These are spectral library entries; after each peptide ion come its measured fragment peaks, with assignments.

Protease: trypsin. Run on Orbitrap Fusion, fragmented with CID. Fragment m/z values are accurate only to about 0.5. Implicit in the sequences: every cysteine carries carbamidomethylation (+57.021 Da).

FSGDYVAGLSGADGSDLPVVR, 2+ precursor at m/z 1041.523
456.23	23	?
470.25	59	y(4)
525.10	20	?
551.25	19	?
583.45	33	y(5)
584.33	17	y(5) M+1
621.32	24	?
669.23	32	b(6)
676.51	24	?
698.26	36	y(6)
721.77	19	?
726.35	29	?
763.26	18	?
816.64	29	?
838.29	18	?
843.73	20	?
847.29	31	?
883.86	20	?
893.39	32	?
898.58	21	?
910.18	49	?
911.19	20	?
917.81	23	?
927.68	24	?
947.46	33	?
957.56	81	y(9)
958.59	55	y(9) M+1
966.69	37	?
974.68	18	?
981.40	20	?
991.15	21	?
997.59	46	b(10)
1001.60	23	?
1003.12	22	?
1005.00	30	?
1007.31	28	?
1009.57	22	?
1012.41	27	?
1014.67	20	?
1021.75	16	?
1023.19	37	?
1028.86	20	?
1030.16	21	?
1085.59	24	y(11)
1090.43	17	?
1094.44	17	?
1124.82	17	?
1172.62	100	y(12)
1173.65	67	y(12) M+1
1174.55	21	?
1192.91	16	?
1199.41	16	?
1231.43	21	?
1240.85	30	?
1241.55	24	?
1255.53	18	?
1297.33	34	?
1317.90	26	?
1342.71	90	y(14)
1343.88	23	y(14) M+1
1384.99	17	?
1413.71	94	y(15)
1414.67	36	y(15) M+1
1612.82	41	b(17)
How sure: confident